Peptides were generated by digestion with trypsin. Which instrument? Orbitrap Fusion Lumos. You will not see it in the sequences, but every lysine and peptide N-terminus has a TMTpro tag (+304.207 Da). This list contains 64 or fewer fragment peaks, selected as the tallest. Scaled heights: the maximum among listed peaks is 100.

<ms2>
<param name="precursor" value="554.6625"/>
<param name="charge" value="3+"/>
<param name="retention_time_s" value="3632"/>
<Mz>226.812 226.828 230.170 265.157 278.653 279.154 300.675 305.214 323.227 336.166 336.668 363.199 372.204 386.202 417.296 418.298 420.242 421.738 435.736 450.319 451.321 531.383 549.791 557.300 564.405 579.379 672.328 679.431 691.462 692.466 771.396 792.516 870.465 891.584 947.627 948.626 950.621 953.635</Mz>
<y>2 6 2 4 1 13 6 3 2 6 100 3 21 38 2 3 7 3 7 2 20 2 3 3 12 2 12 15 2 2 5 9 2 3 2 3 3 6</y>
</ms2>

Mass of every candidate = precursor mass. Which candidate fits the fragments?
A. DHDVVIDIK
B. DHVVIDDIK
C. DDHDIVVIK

A fits best. In terms of matched b and y ions, the counts are 15 for A, 7 for B and 6 for C.

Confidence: 0.99
Peak identities:
451.321: y1
564.405: y2
679.431: y3
792.516: y4
891.584: y5
420.242: b1
557.300: b2
279.154: b2²⁺
672.328: b3
336.668: b3²⁺
771.396: b4
386.202: b4²⁺
870.465: b5
435.736: b5²⁺
549.791: b7²⁺
305.214: tag ion